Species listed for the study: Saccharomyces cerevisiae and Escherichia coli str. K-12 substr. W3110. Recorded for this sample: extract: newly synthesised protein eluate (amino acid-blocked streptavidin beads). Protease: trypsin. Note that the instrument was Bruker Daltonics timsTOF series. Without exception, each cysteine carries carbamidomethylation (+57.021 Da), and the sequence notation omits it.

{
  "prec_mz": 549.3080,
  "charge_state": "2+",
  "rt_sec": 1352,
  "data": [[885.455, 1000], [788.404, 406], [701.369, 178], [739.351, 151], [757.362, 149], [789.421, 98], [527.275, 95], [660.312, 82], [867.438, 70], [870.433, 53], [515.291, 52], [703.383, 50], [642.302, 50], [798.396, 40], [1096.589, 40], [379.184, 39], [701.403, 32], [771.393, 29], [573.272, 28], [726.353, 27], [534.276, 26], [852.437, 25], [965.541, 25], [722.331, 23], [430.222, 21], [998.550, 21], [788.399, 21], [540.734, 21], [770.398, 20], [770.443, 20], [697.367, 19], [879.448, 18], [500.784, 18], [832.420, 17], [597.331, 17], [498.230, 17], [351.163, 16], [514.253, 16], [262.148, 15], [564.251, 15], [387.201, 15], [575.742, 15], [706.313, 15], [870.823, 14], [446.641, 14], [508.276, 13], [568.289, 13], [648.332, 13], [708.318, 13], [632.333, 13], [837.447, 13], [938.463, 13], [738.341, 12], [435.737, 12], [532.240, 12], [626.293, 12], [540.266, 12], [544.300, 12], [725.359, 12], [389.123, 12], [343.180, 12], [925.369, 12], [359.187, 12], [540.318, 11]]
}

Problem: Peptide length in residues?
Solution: The peptide is 9 residues long.

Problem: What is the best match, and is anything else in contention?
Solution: VLPSWRPDK
Assignment confidence: 0.99
Next best: none found

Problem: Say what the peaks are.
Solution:
* 359.187 = y3
* 515.291 = y4
* 701.369 = y5
* 739.351 = internal PSWRPD
* 770.398 = y6-H2O
* 788.404 = y6
* 867.438 = y7-H2O
* 885.455 = y7

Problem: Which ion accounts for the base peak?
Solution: Assignment for m/z 885.455: y7, i.e. the last 7 residues (PSWRPDK), charge 1+.